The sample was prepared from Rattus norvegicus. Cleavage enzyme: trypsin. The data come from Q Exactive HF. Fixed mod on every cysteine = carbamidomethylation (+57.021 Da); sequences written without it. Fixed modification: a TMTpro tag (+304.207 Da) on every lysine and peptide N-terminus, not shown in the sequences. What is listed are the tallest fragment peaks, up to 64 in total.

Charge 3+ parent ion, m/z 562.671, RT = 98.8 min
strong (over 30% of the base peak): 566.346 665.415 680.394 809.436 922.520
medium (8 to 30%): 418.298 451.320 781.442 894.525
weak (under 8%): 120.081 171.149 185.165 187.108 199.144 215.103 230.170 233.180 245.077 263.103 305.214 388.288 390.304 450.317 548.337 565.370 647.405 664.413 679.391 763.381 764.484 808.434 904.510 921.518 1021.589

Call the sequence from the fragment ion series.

Precursor m/z 562.671, charge 3+, neutral mass 1684.991 Da.

Take water plus a proton (19.018) as the start and read the y series from the C-terminus:
y1 451.320: +432.302 = K(+304.21)
y2 566.346: +115.026 = D
y3 665.415: +99.069 = V
y4 764.484: +99.069 = V
Delta mass, final y ion to intact peptide (MH+): 921.51 = residues left unassigned

b fragments, read from the N-terminus, starting with one proton (1.007):
b1 418.298: +417.291 = L/I with the terminal +304.21
b2 565.370: +147.072 = F
b3 680.394: +115.024 = D
b4 809.436: +129.042 = E
b5 922.520: +113.084 = L/I
b6 1021.589: +99.069 = V
From the final b ion to the full peptide (MH+, water subtracted): 646.40 = residues left unassigned

It matches LFDELVVDK, which is 1684.990 Da by calculation. The steps do not tell L from I, so the letters chosen there are not shown by the ladders.

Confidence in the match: 0.99
What each peak is: 809.436 -> b4+, 922.520 -> b5+, 566.346 -> y2+, 665.415 -> y3+, 680.394 -> b3+, 451.320 -> y1+, 418.298 -> b1+, 781.442 -> a4+, 894.525 -> a5+, 565.370 -> b2+, 764.484 -> y4+, 1021.589 -> b6+, 171.149 -> VV-CO internal, 305.214 -> cleaved tag, 245.077 -> DE internal, 120.081 -> Imm-F, 390.304 -> a1+, 263.103 -> FD internal, 548.337 -> y2-H2O+, 199.144 -> VV internal, 187.108 -> VD-CO internal, 215.103 -> VD internal, 647.405 -> y3-H2O+, 904.510 -> b5-H2O+